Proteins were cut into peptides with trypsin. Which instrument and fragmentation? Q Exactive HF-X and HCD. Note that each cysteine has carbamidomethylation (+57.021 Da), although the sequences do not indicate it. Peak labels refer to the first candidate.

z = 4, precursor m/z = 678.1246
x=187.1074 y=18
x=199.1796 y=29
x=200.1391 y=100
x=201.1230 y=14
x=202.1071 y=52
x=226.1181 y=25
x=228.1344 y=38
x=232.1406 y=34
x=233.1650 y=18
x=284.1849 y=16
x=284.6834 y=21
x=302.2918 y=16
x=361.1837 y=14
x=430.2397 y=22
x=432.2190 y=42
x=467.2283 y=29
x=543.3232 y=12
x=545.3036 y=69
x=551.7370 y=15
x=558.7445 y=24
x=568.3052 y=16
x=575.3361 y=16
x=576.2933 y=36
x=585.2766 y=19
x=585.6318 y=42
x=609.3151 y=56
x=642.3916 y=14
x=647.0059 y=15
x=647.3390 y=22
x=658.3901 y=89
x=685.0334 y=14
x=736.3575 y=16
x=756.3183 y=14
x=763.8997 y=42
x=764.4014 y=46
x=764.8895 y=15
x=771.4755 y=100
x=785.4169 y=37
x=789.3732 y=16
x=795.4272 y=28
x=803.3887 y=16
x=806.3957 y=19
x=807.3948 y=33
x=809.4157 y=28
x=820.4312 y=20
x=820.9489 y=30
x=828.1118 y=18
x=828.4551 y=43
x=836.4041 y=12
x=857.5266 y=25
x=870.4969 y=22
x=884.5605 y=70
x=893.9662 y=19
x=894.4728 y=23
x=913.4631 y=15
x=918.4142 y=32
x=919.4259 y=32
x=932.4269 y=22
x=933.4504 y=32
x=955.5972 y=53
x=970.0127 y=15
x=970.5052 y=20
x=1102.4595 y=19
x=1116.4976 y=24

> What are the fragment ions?
232.1406 y2
361.1837 y3
432.2190 y4
545.3036 y5
658.3901 y6
771.4755 y7
884.5605 y8
955.5972 y9
575.3361 y11++
763.8997 y14++
820.4312 y15++
893.9662 y16++
785.4169 y21+++
828.1118 y22+++
228.1344 b2
795.4272 b7
809.4157 b14++
585.6318 b15+++
913.4631 b16++
609.3151 b16+++
970.0127 b17++
647.0059 b17+++
200.1391 a2
226.1181 internal PQ
568.3052 internal PQVDK
647.3390 b17+++ isotope
764.4014 y14++ isotope
894.4728 y16++ isotope

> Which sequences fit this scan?
NIKPQVDKFIFDDGHAIILLAEGR (99%)

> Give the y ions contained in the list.
y2, y3, y4, y5, y6, y7, y8, y9, y11, y14, y15, y16, y21 and y22.

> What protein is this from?
Adenosylhomocysteinase (SAH1, D7G8Q4), residues 364 to 387.

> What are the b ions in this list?
b2, b7, b14, b15, b16 and b17.